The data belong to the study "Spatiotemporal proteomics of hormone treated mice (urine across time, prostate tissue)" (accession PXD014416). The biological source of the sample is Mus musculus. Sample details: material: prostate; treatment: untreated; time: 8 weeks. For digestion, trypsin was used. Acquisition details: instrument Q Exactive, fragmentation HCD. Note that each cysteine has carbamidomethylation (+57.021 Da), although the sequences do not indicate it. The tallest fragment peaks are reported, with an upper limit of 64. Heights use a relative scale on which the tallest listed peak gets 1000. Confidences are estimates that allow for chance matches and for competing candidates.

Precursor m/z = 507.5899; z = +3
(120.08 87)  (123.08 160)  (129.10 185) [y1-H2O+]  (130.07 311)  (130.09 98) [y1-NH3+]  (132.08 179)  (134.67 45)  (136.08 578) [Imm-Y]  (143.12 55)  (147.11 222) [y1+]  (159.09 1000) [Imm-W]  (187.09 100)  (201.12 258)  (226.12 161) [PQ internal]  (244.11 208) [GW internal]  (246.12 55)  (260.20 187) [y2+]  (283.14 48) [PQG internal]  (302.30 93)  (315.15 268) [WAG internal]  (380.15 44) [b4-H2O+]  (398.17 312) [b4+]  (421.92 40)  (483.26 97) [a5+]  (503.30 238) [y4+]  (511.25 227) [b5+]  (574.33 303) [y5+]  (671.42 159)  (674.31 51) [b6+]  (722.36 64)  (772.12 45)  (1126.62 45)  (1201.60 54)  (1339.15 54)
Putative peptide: DPQGIYSWAGWIK
ID confidence: firm, 99%
Mods: none
Chemical formula: C73H101N17O19
Mass error: +1.3 ppm
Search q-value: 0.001
Protein's organism: Mus musculus
Measured neutral mass: 1519.748 Da
Order not shown by the fragments: D1-G4, S7-W8, G10-W11